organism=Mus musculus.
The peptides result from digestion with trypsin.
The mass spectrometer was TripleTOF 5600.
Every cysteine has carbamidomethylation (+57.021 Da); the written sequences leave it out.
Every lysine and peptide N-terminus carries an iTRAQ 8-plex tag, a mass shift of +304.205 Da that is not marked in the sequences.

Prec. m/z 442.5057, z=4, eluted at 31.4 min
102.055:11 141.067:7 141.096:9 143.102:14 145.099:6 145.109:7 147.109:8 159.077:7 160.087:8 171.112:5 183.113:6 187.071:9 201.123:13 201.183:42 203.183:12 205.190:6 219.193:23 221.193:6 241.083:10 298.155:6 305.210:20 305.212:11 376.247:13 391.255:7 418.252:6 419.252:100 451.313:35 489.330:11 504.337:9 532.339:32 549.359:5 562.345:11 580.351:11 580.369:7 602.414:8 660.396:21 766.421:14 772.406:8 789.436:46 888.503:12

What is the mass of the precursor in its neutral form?
The calculation (m/z − 1.00728) × 4 returns 1765.994 Da.

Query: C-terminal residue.
Lysine, K.

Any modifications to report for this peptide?
The answer is no.

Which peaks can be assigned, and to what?
y1 +K	451.313
y2 +E	580.369
y4 +GE	766.421
b1 +N	419.252
b2 +L	532.339
b3 +Q	660.396
b4 +E	789.436
b5 +V	888.503
y2-H2O	562.345
b4-NH3	772.406
a1	391.255
a2	504.337
int GE-CO	159.077
int LG	171.112
int GE	187.071
Imm-E	102.055
whole tag	305.210

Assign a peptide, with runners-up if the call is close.
NLQEVLGEEK [confident, 99%]

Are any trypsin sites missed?
None present.

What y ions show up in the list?
y1, y2 and y4.

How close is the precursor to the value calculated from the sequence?
theoretical_mz=442.5082; error=-5.6 ppm.

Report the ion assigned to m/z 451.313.
The signal at m/z 451.313 corresponds to y1, namely the last residue (K), charge 1+.